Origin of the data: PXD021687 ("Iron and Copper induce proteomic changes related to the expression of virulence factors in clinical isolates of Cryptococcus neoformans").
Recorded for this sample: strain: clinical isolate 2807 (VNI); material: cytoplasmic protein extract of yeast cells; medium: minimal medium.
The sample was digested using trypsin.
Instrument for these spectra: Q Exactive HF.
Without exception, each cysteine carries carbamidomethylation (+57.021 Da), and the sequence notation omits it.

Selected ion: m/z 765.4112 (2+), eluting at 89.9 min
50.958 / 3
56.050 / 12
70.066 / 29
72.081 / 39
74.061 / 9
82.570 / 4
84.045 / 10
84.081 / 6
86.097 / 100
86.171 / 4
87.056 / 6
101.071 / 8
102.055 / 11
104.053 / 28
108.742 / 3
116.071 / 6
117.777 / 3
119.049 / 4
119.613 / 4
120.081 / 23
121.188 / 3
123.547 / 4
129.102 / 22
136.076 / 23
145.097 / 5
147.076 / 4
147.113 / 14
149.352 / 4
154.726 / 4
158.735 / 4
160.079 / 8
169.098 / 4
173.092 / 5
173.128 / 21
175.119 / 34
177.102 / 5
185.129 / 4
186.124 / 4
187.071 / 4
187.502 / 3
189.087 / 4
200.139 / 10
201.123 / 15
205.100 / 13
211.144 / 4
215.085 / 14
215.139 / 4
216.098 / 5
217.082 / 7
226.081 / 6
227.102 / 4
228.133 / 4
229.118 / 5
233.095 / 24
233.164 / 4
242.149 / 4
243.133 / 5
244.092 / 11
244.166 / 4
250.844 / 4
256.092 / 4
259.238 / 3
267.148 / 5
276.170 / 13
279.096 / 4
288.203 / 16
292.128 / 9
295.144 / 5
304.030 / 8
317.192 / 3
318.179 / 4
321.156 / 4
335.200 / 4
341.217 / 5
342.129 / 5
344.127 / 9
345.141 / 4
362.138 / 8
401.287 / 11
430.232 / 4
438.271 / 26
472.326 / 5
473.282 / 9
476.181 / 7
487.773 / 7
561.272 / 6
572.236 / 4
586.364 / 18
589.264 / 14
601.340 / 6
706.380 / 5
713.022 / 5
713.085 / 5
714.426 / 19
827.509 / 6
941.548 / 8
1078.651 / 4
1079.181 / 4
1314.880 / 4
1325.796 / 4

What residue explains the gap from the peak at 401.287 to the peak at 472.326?
The residue matching the gap of 71.039 is alanine (A), residue mass 71.037.

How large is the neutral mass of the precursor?
1528.808 Da. Working: subtract the proton mass 1.00728 from the m/z, then multiply by 2.

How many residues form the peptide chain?
Number of residues: 13.

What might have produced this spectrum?
MTENLNLQNALLR - 99%

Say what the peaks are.
175.119 = y1 +R; 288.203 = y2 +L; 401.287 = y3 +L; 472.326 = y4 +A; 586.364 = y5 +N; 714.426 = y6 +Q; 827.509 = y7 +L; 941.548 = y8 +N; 233.095 = b2 +MT; 362.138 = b3 +E; 476.181 = b4 +N; 589.264 = b5 +L; 215.085 = b2-H2O; 344.127 = b3-H2O; 572.236 = b5-NH3; 205.100 = a2; 561.272 = a5; 341.217 = int LNL; 345.141 = int TEN; 74.061 = immonium T; 84.045 = immonium E-H2O; 86.097 = immonium L/I; 87.056 = immonium N; 101.071 = immonium Q; 102.055 = immonium E; 104.053 = immonium M

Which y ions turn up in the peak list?
y1, y2, y3, y4, y5, y6, y7 and y8.

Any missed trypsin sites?
No, none.

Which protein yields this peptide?
Ubiquinone biosynthesis monooxygenase COQ6, mitochondrial (COQ6, J9VWM3), residues 193 to 205.

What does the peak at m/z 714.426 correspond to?
Peak m/z 714.426 -> y6: the last 6 residues (QNALLR), charge 1+.